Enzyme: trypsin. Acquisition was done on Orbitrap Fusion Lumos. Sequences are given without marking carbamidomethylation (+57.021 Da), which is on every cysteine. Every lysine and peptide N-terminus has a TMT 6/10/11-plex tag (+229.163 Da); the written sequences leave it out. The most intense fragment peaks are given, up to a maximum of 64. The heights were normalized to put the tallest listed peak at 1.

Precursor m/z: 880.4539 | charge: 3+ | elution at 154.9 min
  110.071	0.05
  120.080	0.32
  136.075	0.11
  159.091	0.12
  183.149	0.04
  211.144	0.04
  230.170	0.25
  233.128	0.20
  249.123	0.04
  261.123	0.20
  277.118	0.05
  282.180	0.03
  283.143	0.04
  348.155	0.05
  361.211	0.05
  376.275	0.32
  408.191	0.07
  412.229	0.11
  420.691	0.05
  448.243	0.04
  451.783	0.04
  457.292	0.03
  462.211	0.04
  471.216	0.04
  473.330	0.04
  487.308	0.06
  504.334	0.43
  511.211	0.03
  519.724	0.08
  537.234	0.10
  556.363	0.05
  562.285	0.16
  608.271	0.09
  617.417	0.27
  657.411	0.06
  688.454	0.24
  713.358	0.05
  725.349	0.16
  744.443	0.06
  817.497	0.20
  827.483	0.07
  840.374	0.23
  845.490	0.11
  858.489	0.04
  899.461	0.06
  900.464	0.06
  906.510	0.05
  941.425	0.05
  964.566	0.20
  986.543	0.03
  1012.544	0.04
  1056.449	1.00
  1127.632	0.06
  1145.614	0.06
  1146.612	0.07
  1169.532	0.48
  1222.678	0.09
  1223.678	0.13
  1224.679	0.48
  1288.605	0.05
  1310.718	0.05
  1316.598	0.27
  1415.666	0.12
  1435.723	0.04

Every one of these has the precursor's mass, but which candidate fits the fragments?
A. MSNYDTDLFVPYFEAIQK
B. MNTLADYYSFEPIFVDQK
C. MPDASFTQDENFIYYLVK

Answer: A, MSNYDTDLFVPYFEAIQK. The b and y ions that match come to 18 for A, 4 for B and 2 for C.

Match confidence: high, 99%
Peaks accounted for: 376.275 = y1 | 504.334 = y2 | 617.417 = y3 | 688.454 = y4 | 817.497 = y5 | 964.566 = y6 | 1127.632 = y7 | 1224.679 = y8 | 361.211 = b1 | 448.243 = b2 | 562.285 = b3 | 725.349 = b4 | 840.374 = b5 | 941.425 = b6 | 1056.449 = b7 | 1169.532 = b8 | 1316.598 = b9 | 1415.666 = b10 | 487.308 = y2-NH3 | 1288.605 = a9 | 233.128 = int. PY-CO | 249.123 = int. FE-CO | 261.123 = int. PY | 277.118 = int. FE | 348.155 = int. FEA | 408.191 = int. PYF | 537.234 = int. PYFE | 608.271 = int. PYFEA | 120.080 = Imm-F | 136.075 = Imm-Y | 230.170 = whole tag